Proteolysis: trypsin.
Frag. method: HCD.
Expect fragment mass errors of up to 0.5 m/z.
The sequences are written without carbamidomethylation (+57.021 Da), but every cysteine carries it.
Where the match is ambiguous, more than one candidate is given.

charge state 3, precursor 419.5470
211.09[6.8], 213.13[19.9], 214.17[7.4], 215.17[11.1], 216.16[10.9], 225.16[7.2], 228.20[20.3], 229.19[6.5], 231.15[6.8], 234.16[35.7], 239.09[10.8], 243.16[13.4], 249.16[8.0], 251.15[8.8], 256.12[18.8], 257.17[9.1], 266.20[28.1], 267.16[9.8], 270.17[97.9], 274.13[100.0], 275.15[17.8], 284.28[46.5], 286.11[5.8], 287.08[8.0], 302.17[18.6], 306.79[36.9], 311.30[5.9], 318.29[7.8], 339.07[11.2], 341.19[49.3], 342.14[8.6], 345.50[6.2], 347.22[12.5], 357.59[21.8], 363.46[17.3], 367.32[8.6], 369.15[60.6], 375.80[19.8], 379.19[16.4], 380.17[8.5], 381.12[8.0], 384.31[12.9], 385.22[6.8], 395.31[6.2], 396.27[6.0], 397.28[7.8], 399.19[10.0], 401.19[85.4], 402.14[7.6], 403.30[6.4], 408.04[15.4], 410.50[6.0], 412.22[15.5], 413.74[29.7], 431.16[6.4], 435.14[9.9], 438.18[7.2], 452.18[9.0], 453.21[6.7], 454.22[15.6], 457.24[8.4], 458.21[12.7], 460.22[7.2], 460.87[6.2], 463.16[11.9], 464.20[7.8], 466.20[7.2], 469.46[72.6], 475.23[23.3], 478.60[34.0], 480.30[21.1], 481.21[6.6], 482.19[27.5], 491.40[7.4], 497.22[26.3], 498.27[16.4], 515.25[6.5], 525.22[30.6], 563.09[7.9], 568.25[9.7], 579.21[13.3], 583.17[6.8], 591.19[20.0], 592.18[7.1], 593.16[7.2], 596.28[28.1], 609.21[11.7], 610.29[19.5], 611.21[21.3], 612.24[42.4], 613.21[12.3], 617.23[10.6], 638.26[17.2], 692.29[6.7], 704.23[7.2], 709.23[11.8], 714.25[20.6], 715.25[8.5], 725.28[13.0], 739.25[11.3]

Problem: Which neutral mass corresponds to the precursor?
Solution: The expression (m/z − 1.00728) × 3 evaluates to 1255.619 Da.

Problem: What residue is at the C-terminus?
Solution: K = lysine.

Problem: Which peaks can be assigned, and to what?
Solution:
274.13	a2+
612.24	y5+
306.79	y5++
234.16	y2+
478.60	y8++
475.23	y4+
302.17	b2+
363.46	y6++
725.28	y6+
347.22	y3+
613.21	y5+ iso1
431.16	b3+

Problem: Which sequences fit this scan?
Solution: DWETIHQISK
How sure: 99%

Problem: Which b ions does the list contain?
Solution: b2 and b3.

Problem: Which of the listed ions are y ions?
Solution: y2, y3, y4, y5, y6 and y8.

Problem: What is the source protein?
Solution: Lipoate-protein ligase LplJ (lplJ, O07608), residues 224 to 233.